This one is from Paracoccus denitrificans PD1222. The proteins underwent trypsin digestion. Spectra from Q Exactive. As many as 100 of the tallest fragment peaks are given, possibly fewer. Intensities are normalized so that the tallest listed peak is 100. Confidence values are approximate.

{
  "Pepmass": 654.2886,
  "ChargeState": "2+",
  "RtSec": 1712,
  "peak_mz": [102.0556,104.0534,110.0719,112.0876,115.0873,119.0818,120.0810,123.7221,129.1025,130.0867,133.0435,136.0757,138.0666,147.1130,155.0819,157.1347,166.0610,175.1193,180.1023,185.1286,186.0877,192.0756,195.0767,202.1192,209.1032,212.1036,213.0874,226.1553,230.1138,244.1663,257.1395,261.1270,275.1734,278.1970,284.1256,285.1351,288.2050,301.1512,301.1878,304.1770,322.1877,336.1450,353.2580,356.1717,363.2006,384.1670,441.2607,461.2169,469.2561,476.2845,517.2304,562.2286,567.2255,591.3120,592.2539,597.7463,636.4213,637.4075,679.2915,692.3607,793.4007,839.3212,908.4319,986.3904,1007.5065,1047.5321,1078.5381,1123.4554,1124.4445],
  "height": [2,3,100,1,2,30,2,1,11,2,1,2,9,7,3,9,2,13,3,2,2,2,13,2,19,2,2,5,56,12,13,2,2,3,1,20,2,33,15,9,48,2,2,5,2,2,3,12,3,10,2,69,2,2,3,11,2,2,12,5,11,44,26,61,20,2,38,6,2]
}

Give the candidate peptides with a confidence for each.
LAHFC[Carbamidomethyl]SMC[Carbamidomethyl]GPK
Est. probability: 99%
Alternatives: none

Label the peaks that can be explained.
147.1130 is y1 | 244.1663 is y2 | 301.1878 is y3 | 461.2169 is y4 | 592.2539 is y5 | 679.2915 is y6 | 839.3212 is y7 | 986.3904 is y8 | 1123.4554 is y9 | 562.2286 is y9^2+ | 597.7463 is y10^2+ | 185.1286 is b2 | 322.1877 is b3 | 469.2561 is b4 | 129.1025 is y1-H2O | 130.0867 is y1-NH3 | 226.1553 is y2-H2O | 304.1770 is b3-H2O | 157.1347 is a2 | 441.2607 is a4 | 155.0819 is GP internal | 209.1032 is AH internal | 257.1395 is HF-CO internal | 285.1351 is HF internal | 356.1717 is AHF internal | 104.0534 is M immonium | 110.0719 is H immonium | 120.0810 is F immonium | 133.0435 is C(cam) immonium
Likely co-fragmented peptide: TQAVDTTDLTSR, 2+, precursor 654.33. Ions: 175.1193 is y1 | 230.1138 is b2 | 301.1512 is b3 | 363.2006 is y3 | 476.2845 is y4 | 591.3120 is y5 | 692.3607 is y6 | 793.4007 is y7 | 908.4319 is y8 | 1007.5065 is y9 | 1078.5381 is y10